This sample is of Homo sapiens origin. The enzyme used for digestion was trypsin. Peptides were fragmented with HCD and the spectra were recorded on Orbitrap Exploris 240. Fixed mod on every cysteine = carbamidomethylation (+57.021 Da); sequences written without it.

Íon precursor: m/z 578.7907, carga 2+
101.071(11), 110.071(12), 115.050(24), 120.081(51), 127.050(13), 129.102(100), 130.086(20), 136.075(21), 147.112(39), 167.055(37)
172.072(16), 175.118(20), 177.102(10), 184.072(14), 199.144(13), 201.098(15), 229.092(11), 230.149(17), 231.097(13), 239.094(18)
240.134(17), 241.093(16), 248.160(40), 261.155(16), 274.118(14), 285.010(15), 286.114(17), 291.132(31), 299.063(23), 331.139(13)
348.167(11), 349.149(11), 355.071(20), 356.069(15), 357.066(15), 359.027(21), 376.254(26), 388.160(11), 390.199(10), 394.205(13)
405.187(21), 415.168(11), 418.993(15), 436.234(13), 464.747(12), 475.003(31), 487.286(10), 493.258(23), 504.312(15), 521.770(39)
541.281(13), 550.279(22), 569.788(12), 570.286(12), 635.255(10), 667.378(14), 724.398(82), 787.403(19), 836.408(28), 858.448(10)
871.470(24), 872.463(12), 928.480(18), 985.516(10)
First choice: GGGGGFGYQKTK, 0.99
Formula: C51H77N15O16
Backbone bonds with an ion: 11 of 11
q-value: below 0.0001
Protein's organism: Homo sapiens
Precursor neutral mass: 1155.567 Da
Order taken from the database: none
Labelled peaks: 147.112: y1+, 248.160: y2+, 376.254: y3+, 504.312: y4+, 667.378: y5+, 724.398: y6+, 871.470: y7+, 436.234: y7++, 928.480: y8+, 464.747: y8++, 985.516: y9+, 493.258: y9++, 521.770: y10++, 550.279: y11++, 115.050: b2+, 172.072: b3+, 229.092: b4+, 286.114: b5+, 129.102: y1-H2O+, 130.086: y1-NH3+, 230.149: y2-H2O+, 487.286: y4-NH3+, 415.168: b6-H2O+, 635.255: b8-H2O+, 201.098: a4+, 569.788: prec-H2O++, 349.149: GYQ internal, 101.071: imm. Q, 120.081: imm. F, 136.075: imm. Y, 570.286: prec-H2O++ M+1